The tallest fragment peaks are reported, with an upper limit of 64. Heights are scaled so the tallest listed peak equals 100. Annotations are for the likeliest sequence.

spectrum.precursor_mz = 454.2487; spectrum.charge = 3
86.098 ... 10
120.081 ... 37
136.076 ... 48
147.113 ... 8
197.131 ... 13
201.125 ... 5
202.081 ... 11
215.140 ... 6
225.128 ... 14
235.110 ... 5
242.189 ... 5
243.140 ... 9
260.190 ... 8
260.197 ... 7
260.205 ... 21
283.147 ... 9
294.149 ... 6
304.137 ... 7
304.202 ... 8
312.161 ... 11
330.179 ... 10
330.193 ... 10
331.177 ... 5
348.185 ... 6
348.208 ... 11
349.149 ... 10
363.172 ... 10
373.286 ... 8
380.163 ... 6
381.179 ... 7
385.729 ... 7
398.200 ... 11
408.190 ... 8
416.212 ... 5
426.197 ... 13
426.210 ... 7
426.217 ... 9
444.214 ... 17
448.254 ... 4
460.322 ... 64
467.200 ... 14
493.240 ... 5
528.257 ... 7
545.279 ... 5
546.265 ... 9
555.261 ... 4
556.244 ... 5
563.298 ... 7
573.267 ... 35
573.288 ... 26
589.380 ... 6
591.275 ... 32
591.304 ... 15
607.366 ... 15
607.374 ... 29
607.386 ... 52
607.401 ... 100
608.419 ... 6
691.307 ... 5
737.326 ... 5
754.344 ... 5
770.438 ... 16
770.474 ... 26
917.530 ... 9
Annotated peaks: y_1 +K 147.113, y_2 +I 260.197, y_3 +I 373.286, y_4 +S 460.322, y_5 +F 607.386, y_5^2 304.202, y_6 +Y 770.438, y_6^2 385.729, y_7 +F 917.530, b_2 +EL 243.140, b_4 +SN 444.214, b_5 +F 591.275, b_6 +Y 754.344, y_2-18 242.189, y_5-18 589.380, b_2-18 225.128, b_3-18 312.161, b_4-18 426.197, b_5-18 573.267, b_6-17 737.326, a_2 215.140, internal LS 201.125, internal FS 235.110, imm. L/I 86.098, imm. F 120.081, imm. Y 136.076
Best hit: ELSNFYFSIIK
Est. probability: 99%
Lower-ranked matches: n/a
Modifications: none; Molecular formula: C66H97N13O18; Error: +12.3 ppm; Share of listed intensity explained: 48%; Taxon: Homo sapiens; Observed mass: 1359.724 Da; Order taken from the database: E1-L2, S3-N4

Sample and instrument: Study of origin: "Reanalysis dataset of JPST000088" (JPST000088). Sample from Homo sapiens. Cleaved with trypsin. The experiment used TripleTOF 5600 as its mass spectrometer.